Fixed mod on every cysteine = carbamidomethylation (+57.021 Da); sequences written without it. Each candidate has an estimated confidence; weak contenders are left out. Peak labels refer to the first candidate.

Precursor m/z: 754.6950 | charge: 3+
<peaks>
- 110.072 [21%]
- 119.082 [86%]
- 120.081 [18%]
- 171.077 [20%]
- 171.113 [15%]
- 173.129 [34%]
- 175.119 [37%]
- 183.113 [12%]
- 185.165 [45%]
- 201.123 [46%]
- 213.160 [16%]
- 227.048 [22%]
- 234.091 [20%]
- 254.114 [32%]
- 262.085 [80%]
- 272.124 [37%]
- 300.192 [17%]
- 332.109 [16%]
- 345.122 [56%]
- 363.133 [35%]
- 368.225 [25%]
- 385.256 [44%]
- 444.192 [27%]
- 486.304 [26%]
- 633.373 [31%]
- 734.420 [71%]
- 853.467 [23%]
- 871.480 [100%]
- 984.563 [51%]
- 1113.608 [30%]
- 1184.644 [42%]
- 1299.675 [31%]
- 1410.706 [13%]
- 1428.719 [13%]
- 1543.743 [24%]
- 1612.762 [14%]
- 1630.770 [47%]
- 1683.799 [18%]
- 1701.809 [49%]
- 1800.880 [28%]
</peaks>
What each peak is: imm(H) (110.072), imm(F) (120.081), int(VA) (171.113), int(TV-CO) (173.129), y1 (175.119), int(TV-H2O) (183.113), int(TV) (201.123), a2 (234.091), b2 (262.085), int(TVV) (300.192), int(SDE) (332.109), b3-H2O (345.122), b3 (363.133), y3 (385.256), b4-H2O (444.192), y4 (486.304), y5 (633.373), y6 (734.420), y7-H2O (853.467), y7 (871.480), y8 (984.563), y9 (1113.608), y10 (1184.644), y11 (1299.675), y12-H2O (1410.706), y12 (1428.719), y13 (1543.743), y14-H2O (1612.762), y14 (1630.770), y15-H2O (1683.799), y15 (1701.809), y16 (1800.880)
Best hit: TCTVVASDEDAELHTFTPLR, probability 0.75; TCTVVSADEDAELHTFTPLR, probability 0.25
Different peptides fit this precursor.

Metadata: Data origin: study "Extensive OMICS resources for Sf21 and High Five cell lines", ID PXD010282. Species in the dataset: Spodoptera frugiperda and Trichoplusia ni. Sample details: strain: Sf21; material: cells; extract: tryptic peptides, high pH reversed-phase prefractionated; method: MaxQuant Andromeda peak list, HCD FTMS. Protease: trypsin. These are deconvoluted peaks, so an ion of higher charge, the precursor included, can appear at its 1+ m/z.